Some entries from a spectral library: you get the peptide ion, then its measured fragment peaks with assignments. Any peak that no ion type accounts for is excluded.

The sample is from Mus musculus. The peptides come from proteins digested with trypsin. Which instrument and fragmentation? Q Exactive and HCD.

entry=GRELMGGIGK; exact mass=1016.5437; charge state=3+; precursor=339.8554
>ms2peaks
84.045	39 = imm. E-H2O
84.082	406 = imm. K-NH3
86.097	999 = imm. L/I
87.056	48 = int. GG-CO
101.108	34 = imm. K
102.055	69 = imm. E
104.054	553 = imm. M
115.051	17 = int. GG
129.103	408 = y1-H2O+
130.087	166 = y1-NH3+
147.113	248 = y1+
159.113	18 = y3++
186.124	126 = y2-H2O+
187.108	20 = y2-NH3+
197.104	42 = b2-NH3+
204.135	521 = y2+
214.131	78 = b2+
216.134	47 = y5++
228.136	18 = int. GGI
315.177	73 = a3+
317.220	92 = y3+
343.173	294 = b3+
374.241	70 = y4+
428.262	200 = a4+
431.262	568 = y5+
456.257	574 = b4+
559.302	52 = a5+
562.302	74 = y6+
587.299	50 = b5+
Confidence: high

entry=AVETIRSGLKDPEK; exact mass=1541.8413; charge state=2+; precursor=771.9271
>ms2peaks
129.103	54 = y1-H2O+
130.087	20 = y1-NH3+
143.118	81 = a2+
147.113	88 = y1+
171.113	41 = b2+
199.108	26 = int. PE-CO
227.103	114 = int. PE
258.144	22 = y2-H2O+
276.156	46 = y2+
355.199	56 = y3-H2O+
373.209	999 = y3+
383.193	16 = b4-H2O+
401.201	14 = b4+
488.237	128 = y4+
576.828	19 = b11-H2O++
585.830	71 = b11++
622.356	79 = y11++
670.389	21 = b6+
686.885	15 = y12++
698.875	155 = b13++
736.416	20 = y13++
762.925	258 = precursor-H2O++
873.470	21 = y8+
927.525	24 = b9+
1055.617	166 = b10+
1170.651	937 = b11+
Confidence: high

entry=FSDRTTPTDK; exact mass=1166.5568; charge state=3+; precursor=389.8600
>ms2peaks
84.082	125 = imm. K-NH3
120.081	999 = imm. F
129.103	122 = y1-H2O+
130.087	107 = y1-NH3+
147.113	163 = y1+
207.113	55 = a2+
230.624	40 = y4++
235.107	17 = b2+
244.129	15 = y2-H2O+
262.140	88 = y2+
296.126	15 = int. PTD-H2O
314.135	22 = int. PTD
363.187	33 = y3+
409.722	52 = y7++
442.235	18 = y4-H2O+
460.242	95 = y4+
467.236	98 = y8++
501.747	58 = y9-H2O++
510.753	488 = y9++
708.332	19 = b6+
Confidence: high